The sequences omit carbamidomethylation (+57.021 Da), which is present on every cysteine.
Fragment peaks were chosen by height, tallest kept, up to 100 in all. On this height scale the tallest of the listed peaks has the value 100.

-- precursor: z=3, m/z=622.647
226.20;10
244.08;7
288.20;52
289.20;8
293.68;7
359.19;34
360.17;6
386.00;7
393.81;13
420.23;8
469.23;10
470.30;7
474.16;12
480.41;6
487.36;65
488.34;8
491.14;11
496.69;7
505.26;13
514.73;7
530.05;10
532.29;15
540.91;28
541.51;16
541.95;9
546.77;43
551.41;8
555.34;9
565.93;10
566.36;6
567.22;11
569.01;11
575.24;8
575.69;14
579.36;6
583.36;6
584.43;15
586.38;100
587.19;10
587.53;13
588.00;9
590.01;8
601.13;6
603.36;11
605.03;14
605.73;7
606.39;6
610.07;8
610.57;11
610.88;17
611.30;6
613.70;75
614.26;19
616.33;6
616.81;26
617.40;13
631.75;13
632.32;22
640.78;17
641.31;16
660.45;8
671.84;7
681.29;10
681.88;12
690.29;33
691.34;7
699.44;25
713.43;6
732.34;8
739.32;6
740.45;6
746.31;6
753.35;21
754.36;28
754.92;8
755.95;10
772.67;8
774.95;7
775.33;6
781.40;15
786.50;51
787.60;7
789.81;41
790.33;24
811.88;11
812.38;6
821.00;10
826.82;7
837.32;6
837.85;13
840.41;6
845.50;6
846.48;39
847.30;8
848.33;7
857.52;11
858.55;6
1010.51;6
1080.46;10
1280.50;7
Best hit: DKTDNSANYASLVQAIR (0.99)
PTMs: none | Calculated mass: 1864.9279 Da | Explained intensity: 49% | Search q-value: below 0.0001 | Protein: FACT complex subunit (AB1Y20_009890, A0AB34K595) | Protein positions: 109-125 | Protein's organism: Prymnesium parvum | Order not fixed by the main ion series: D1-K2, T3-S6, N8-Y9
Peak annotations:
226.20,b2-H2O
288.20,y2
293.68,y5^2
359.19,y3
360.17,y3+i
393.81,y7^2
487.36,y4
488.34,y4+i
505.26,b9^2
540.91,b10^2
575.24,b11-H2O^2
584.43,b11^2 or y16^3
586.38,y5
587.19,y5+i
603.36,y11^2
616.81,precursor-H2O^3
631.75,b12-H2O^2
640.78,b12^2
681.29,b13-H2O^2
690.29,b13^2
699.44,y6
732.34,b7
754.36,b14^2
786.50,y7
787.60,y7+i
789.81,b15^2
811.88,y15^2
846.48,b16^2
857.52,y8
858.55,y8+i
1080.46,b10
1280.50,b12

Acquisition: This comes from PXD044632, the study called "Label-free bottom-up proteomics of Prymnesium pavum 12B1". Source species: Prymnesium parvum. Sample details: strain: 12B1; material: lyophilized cell pellet; extract: tryptic peptides (urea/SDS lysate). Digestion: trypsin. Instrument used: Orbitrap Fusion. Fragmentation used: CID. Low-resolution MS/MS; allow 0.5 m/z on fragment masses.